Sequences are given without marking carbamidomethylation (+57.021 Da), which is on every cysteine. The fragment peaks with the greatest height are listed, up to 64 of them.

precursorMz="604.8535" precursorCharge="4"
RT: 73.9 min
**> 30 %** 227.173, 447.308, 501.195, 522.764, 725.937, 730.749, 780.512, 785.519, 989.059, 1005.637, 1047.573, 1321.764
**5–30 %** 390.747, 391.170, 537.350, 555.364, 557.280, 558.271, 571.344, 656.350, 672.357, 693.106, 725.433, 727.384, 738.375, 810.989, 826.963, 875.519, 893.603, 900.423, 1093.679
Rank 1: LIVNEVEAVKPMAELPKLPVAR - 0.90
Molecular formula: C110H190N28O30S
Monoisotopic mass: 2415.3923 Da
Intensity explained: 46%
Protein match: L-arabinose isomerase (araA, A5FKW3)
Organism: Flavobacterium johnsoniae
Fragment ions: {"227.173": "b2", "447.308": "y8^2+", "555.364": "y5", "725.433": "y13^2+", "725.937": "y13^2+ iso1", "730.749": "y20^3+", "780.512": "y7", "893.603": "y8", "989.059": "y18^2+", "1093.679": "y10", "1321.764": "y12"}

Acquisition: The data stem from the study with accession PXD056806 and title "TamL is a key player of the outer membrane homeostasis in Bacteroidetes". The sample under study is from Flavobacterium johnsoniae. Conditions of this sample: medium: CYE medium. The enzyme used for digestion was trypsin. Instrument | timsTOF Pro.